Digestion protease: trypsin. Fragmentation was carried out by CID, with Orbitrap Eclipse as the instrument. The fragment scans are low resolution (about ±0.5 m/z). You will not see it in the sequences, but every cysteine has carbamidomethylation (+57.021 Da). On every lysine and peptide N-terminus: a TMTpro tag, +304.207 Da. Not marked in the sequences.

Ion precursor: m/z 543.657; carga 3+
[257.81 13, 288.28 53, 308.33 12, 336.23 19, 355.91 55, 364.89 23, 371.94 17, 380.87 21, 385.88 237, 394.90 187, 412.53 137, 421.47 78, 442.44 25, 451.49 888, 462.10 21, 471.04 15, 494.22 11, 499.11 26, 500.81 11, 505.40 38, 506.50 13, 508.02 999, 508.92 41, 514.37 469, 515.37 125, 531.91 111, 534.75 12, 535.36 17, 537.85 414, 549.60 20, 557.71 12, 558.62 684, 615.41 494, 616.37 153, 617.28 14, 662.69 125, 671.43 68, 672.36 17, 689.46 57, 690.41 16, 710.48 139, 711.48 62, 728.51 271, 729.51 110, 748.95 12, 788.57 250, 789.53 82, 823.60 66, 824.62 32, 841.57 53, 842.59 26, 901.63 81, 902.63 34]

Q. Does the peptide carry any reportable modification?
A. Nope.

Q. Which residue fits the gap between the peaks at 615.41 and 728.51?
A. For a gap of 113.10, the match is leucine or isoleucine (L/I), with residue mass 113.08.

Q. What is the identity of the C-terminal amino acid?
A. Arginine (R)

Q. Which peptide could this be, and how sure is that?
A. EAPSVLLTPEIR
Chance of being right: 0.99
Next best: nothing close

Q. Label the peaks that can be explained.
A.
y2: 288.28
y6-H2O 2+: 355.91
y6 2+: 364.89
b5 2+: 394.90
y7-H2O 2+: 412.53
y7 2+: 421.47
b6-H2O 2+: 442.44
b6 2+: 451.49
b2: 505.40
b2 M+1: 506.50
b7 2+: 508.02
y4: 514.37
y4 M+1: 515.37
p-H2O 3+: 537.85
b8 2+: 558.62
y5: 615.41
y5 M+1: 616.37
b10-H2O 2+: 662.69
b4: 689.46
b4 M+1: 690.41
y6-H2O: 710.48
y6: 728.51
y6 M+1: 729.51
b5: 788.57
b5 M+1: 789.53
y7-H2O: 823.60
y7-H2O M+1: 824.62
y7: 841.57
y7 M+1: 842.59
b6: 901.63
b6 M+1: 902.63